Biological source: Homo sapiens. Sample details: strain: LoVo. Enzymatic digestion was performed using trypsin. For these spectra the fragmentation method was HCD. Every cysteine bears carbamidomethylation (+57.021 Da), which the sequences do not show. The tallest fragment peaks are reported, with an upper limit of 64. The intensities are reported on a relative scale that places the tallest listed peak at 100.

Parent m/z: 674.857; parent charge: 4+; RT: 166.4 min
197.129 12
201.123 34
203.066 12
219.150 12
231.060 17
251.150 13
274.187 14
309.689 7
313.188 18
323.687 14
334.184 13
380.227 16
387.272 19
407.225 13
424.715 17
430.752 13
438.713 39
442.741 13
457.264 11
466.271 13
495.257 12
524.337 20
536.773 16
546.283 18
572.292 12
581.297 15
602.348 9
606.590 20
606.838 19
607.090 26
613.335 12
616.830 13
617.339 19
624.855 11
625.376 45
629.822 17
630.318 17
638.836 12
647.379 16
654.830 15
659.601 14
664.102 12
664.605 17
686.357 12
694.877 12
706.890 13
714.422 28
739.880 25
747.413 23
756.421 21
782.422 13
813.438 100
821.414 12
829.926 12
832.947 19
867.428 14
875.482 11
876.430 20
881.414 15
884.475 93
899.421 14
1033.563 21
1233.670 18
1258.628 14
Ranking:
#1 DDPSKPVHLTAFLGYK(+43.01)AGMTHIVR (0.75)
#2 (+43.01)-DDPSKPVHLTAFLGYKAGMTHIVR (0.20)
Source protein: Large ribosomal subunit protein uL3 (RPL3, P39023)
Organism: Homo sapiens
Measured neutral mass: 2695.399 Da
Assignments, assuming the first:
mz,ion
197.129,int(PV)
203.066,a2
231.060,b2
251.150,int(HL)
274.187,y2
313.188,y5^2
334.184,int(PVH)
387.272,y3
407.225,y7^2
438.713,b8^2
442.741,y8^2
495.257,b9^2
536.773,b10-H2O^2
572.292,b11-H2O^2
581.297,b11^2
617.339,y22^4
625.376,y5
629.822,y11-NH3^2
630.318,y11-NH3^2 isotope
654.830,b12^2
686.357,y12-NH3^2
694.877,y12^2
739.880,b14^2
756.421,y6
813.438,y7
821.414,b15^2
876.430,b8
884.475,y8
1233.670,y22^2
1258.628,y11-NH3